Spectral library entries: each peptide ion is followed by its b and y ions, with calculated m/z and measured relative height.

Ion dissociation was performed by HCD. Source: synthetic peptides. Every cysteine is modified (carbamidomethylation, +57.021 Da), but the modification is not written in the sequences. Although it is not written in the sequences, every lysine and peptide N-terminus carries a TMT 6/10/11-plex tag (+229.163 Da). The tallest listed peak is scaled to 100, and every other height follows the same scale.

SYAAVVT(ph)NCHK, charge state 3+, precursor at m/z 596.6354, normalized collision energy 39
257.171 28 y2++
317.202 7 b1+
337.186 14 y3++
376.276 69 y1+
394.208 5 y4++
480.266 11 b2+
513.335 41 y2+
551.303 36 b3+
622.340 100 b4+
673.365 15 y3+
721.408 58 b5+
787.408 7 y4+
820.477 8 b6+

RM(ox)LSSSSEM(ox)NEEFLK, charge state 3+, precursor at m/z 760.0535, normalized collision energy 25
376.276 100 y1+
489.360 100 y2+
636.428 100 y3+
757.345 50 b11++
765.471 50 y4+
821.866 50 b12++

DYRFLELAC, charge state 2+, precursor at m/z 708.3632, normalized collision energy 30
179.048 67 y1+
250.086 39 y2+
345.197 52 b1+
363.170 6 y3+
406.219 5 b4++
454.737 3 y7++
462.761 10 b5++
492.212 2 y4+
508.260 2 b2+
527.282 69 b6++
583.824 57 b7++
619.343 100 b8++
664.362 4 b3+
908.466 3 y7+
924.514 2 b5+
1053.557 6 b6+
1071.529 22 y8+
1166.641 5 b7+
1237.678 7 b8+

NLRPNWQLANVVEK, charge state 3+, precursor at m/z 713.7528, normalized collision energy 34
307.203 9 b3++
344.213 7 b1+
376.276 100 y1+
412.751 6 b5++
457.297 5 b2+
505.318 52 y2+
505.790 6 b6++
569.820 60 b7++
604.387 75 y3+
613.398 6 b3+
626.362 43 b8++
661.880 48 b9++
703.455 21 y4+
718.902 86 b10++
768.436 38 b11++
817.498 21 y5+
817.970 14 b12++
824.494 4 b5+
841.981 2 y12++
882.491 11 b13++
888.535 14 y6+
898.523 4 y13++
1001.619 7 y7+
1138.632 2 b7+
1251.716 1 b8+

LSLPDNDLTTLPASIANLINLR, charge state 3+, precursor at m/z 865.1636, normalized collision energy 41
175.119 14 y1+
288.203 4 y2+
343.254 14 b1+
402.246 7 y3+
430.286 31 b2+
543.370 100 b3+
628.414 5 y5+
742.457 9 y6+
755.450 30 b5+
813.494 20 y7+
869.493 10 b6+
926.578 6 y8+
984.520 90 b7+
1013.610 13 y9+
1084.647 10 y10+
1097.604 8 b8+
1181.700 90 y11+
1198.652 2 b9+
1294.784 4 y12+
1299.699 2 b10+
1395.832 4 y13+
1496.880 2 y14+

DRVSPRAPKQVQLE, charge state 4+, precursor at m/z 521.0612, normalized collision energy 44
148.060 100 y1+
251.153 70 b2++
261.145 33 y2+
300.687 4 b3++
314.189 28 b6+++
344.203 35 b4++
345.197 59 b1+
470.780 20 b6++
489.305 57 b9+++
501.298 11 b2+
531.991 41 b10+++
554.825 37 b8++
565.014 50 b11+++
579.683 11 y13+++
607.700 24 b12+++
645.395 7 b13+++
687.399 7 b4+
697.919 17 y10++
741.435 9 y11++
790.970 7 y12++
1108.642 9 b8+

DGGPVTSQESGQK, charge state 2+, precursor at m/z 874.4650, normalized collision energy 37
345.197 100 b1+
376.276 26 y1+
402.219 7 b2+
459.240 17 b3+
504.334 5 y2+
556.293 5 b4+
561.356 16 y3+
648.388 29 y4+
655.361 20 b5+
756.409 10 b6+
777.430 15 y5+
843.441 7 b7+
905.489 8 y6+
971.500 9 b8+
992.521 22 y7+
1093.569 23 y8+
1100.542 12 b9+
1244.596 5 b11+
1289.690 8 y10+
1372.654 5 b12+
1403.733 43 y12+

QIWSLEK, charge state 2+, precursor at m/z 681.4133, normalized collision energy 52
358.229 100 b1+
376.276 15 y1+
471.313 19 b2+
505.318 5 y2+
618.402 1 y3+
657.392 4 b3+
705.434 3 y4+
744.424 2 b4+

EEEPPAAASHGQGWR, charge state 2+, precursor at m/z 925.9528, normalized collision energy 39
175.119 29 y1+
359.213 50 b1+
418.220 6 y3+
488.255 92 b2+
603.300 13 y5+
617.298 100 b3+
617.807 15 y12++
714.351 24 b4+
740.359 11 y6+
827.391 9 y7+
882.441 9 b6+
898.428 12 y8+
953.478 10 b7+
969.465 12 y9+
1111.547 9 b9+
1137.555 18 y11+
1234.608 65 y12+
1363.650 12 y13+

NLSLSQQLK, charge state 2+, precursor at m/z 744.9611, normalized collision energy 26
344.213 68 b1+
376.276 100 y1+
457.297 80 b2+
489.360 43 y2+
544.329 56 b3+
617.418 36 y3+
657.413 63 b4+
832.509 82 y5+
872.504 30 b6+
945.593 43 y6+
1000.562 48 b7+
1032.625 93 y7+
1113.646 54 b8+
1145.709 44 y8+

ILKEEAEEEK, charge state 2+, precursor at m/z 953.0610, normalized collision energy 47
343.254 100 b1+
376.276 40 y1+
456.338 47 b2+
505.318 20 y2+
536.344 3 b5++
634.361 13 y3+
763.404 6 y4+
813.596 18 b3+
834.441 8 y5+
942.639 13 b4+
963.483 4 y6+
1071.681 12 b5+
1092.526 4 y7+
1142.719 3 b6+